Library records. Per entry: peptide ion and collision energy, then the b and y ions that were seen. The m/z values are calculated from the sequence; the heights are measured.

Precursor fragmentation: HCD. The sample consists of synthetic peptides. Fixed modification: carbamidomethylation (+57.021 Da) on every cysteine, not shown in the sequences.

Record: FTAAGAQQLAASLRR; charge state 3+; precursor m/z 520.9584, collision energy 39
175.119 81 y(1)
249.123 18 b(2)
320.160 15 b(3)
457.780 6 y(8)^2
521.809 10 y(9)^2
531.336 4 y(4)
557.328 16 y(10)^2
585.839 49 y(11)^2
602.373 7 y(5)
621.357 64 y(12)^2
656.876 100 y(13)^2
673.410 14 y(6)
707.400 32 y(14)^2
786.494 9 y(7)
914.553 7 y(8)

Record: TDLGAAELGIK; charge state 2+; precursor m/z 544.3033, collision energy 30
147.113 41 y(1)
217.082 60 b(2)
260.197 18 y(2)
317.218 11 y(3)
330.166 8 b(3)
351.213 4 y(7)^2
387.187 5 b(4)
430.302 12 y(4)
436.266 11 y(9)^2
559.345 9 y(5)
630.382 27 y(6)
701.419 28 y(7)
758.441 100 y(8)
828.410 4 b(9)
871.525 38 y(9)
986.552 7 y(10)

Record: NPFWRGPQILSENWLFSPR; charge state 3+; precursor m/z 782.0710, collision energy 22
175.119 4 y(1)
212.103 17 b(2)
272.172 37 y(2)
359.204 72 y(3)
403.221 7 y(6)^2
460.243 4 y(7)^2
492.246 39 b(8)^2
506.272 94 y(4)
524.764 2 y(8)^2
545.251 3 b(4)
548.788 84 b(9)^2
568.280 8 y(9)^2
605.330 65 b(10)^2
619.356 96 y(5)
624.822 12 y(10)^2
648.846 22 b(11)^2
681.364 3 y(11)^2
701.352 14 b(5)
713.367 17 b(12)^2
758.373 7 b(6)
770.389 64 b(13)^2
793.920 4 y(13)^2
805.436 42 y(6)
822.431 5 y(14)^2
855.426 22 b(7)
863.428 51 b(14)^2
900.481 17 y(15)^2
919.478 51 y(7)
919.970 33 b(15)^2
983.485 15 b(8)
993.505 79 b(16)^2
993.521 79 y(16)^2
1037.021 8 b(17)^2
1048.521 31 y(8)
1067.055 36 y(17)^2
1096.569 23 b(9)
1115.581 4 y(18)^2
1135.553 100 y(9)
1209.653 14 b(10)
1248.637 30 y(10)
1296.685 3 b(11)
1361.721 6 y(11)
1425.727 4 b(12)
1539.770 2 b(13)